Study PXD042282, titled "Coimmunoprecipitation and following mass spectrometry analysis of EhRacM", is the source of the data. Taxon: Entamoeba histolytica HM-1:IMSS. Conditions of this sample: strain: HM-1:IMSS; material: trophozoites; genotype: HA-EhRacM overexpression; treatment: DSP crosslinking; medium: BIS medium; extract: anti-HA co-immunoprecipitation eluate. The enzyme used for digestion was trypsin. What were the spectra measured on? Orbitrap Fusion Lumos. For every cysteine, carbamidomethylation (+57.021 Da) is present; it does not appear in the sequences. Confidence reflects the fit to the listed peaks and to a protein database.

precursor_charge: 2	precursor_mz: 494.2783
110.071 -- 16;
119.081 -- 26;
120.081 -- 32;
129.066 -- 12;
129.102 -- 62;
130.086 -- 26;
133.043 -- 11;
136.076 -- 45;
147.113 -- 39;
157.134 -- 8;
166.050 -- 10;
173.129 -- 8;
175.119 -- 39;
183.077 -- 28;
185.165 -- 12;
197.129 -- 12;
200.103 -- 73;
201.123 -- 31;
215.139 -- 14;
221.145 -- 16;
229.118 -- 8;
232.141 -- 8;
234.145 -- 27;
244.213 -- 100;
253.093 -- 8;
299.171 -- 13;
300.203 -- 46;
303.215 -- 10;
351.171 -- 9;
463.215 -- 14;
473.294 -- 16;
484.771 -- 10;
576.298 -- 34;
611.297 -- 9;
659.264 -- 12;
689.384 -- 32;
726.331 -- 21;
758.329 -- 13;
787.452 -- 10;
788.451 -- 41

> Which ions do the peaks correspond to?
  129.102 y1-18
  130.086 y1-17
  147.113 y1
  183.077 b2-17
  200.103 b2
  234.145 y2
  299.171 b3
  463.215 y4
  576.298 y5
  689.384 y6
  788.451 y7

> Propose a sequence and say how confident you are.
1. AQVILNDSK, probability 0.99

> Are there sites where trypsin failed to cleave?
No site was missed.

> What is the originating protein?
Adhesin 112 (EhADH112) (EHI_181220, A0A8U0WNY2), residues 364 to 372.